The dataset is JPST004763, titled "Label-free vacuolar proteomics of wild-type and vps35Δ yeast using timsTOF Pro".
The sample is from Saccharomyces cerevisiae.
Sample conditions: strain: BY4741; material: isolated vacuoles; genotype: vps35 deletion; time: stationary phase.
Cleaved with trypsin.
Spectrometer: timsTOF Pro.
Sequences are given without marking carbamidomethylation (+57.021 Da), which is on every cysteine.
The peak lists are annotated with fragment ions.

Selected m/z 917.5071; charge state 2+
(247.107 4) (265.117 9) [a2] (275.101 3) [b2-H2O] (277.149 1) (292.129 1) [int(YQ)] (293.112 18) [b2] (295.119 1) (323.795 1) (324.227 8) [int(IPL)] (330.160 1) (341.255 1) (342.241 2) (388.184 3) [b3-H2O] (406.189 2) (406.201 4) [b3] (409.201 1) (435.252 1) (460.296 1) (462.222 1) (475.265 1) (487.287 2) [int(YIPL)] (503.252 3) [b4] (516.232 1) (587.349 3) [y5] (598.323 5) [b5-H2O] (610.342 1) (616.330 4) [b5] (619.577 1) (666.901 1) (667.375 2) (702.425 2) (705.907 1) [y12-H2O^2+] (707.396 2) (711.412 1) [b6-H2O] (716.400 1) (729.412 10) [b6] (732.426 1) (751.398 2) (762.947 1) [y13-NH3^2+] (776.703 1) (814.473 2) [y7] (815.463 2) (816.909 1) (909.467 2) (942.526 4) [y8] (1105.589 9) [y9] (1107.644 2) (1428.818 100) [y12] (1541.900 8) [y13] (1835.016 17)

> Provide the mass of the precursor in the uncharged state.
1833.000 Da [(m/z − 1.00728) × 2].

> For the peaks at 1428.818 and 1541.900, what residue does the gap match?
The gap equals 113.082 and corresponds to leucine or isoleucine (L/I), which has a residue mass of 113.084.

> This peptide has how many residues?
A total of 15 residues.

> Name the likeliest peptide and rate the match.
1. EYIPLIYQNLLEIGR (prob. 0.99)

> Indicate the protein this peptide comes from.
Guanine nucleotide-binding protein alpha-2 subunit (GPA2, P10823), residues 158 to 172.

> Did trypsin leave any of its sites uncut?
Missed cleavages: none.

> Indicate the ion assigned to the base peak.
m/z 1428.818 is assigned as y12, that is, the last 12 residues (PLIYQNLLEIGR), charge 1+.

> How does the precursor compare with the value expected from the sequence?
Calculation gives m/z 917.5091, hence an error of -2.2 ppm.